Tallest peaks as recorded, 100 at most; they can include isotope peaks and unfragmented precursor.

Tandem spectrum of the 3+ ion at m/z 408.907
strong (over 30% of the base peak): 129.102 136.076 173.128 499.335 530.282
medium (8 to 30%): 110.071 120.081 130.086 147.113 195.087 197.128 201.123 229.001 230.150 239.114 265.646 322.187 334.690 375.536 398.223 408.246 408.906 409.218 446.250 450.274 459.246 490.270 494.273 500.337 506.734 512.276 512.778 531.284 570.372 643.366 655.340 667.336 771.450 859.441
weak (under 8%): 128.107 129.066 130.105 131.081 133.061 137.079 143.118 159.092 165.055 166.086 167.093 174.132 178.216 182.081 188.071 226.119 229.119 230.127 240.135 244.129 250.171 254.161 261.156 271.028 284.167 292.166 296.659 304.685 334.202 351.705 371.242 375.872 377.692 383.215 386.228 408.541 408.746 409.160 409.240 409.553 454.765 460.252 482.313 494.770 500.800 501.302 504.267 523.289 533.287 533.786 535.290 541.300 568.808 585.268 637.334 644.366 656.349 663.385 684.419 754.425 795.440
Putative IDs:
* [-17.0265]-QLTKSNAPRVK (confidence 99%)
Formula: C53H93N17O16
Share of listed intensity explained: 33%
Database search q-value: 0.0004
Identified fragments:
y_1: 147.113
y_4: 499.335
y_4^2: 250.171
y_5: 570.372
y_6: 684.419
y_7: 771.450
y_7^2: 386.228
y_8^2: 450.274
y_9^2: 500.800
b_5: 541.300
b_6: 655.340
b_9^2: 490.270
y_1-H2O: 129.102
y_1-NH3: 130.086
y_4-NH3: 482.313
y_6-NH3^2: 334.202
y_7-NH3: 754.425
b_5-H2O: 523.289
b_6-H2O: 637.334
a_2: 197.128
parent^3: 408.906
y_1-H2O+i: 130.105
parent^3+i: 409.240
y_4+i: 500.337
y_9^2+i: 501.302
b_6+i: 656.349

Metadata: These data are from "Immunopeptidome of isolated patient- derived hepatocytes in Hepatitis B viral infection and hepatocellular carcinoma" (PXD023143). Species: Homo sapiens. Conditions of this sample: extract: HLA-I bound peptides (immunoprecipitation). There was no protease digestion in this experiment. Acquired on Orbitrap Fusion Lumos with HCD.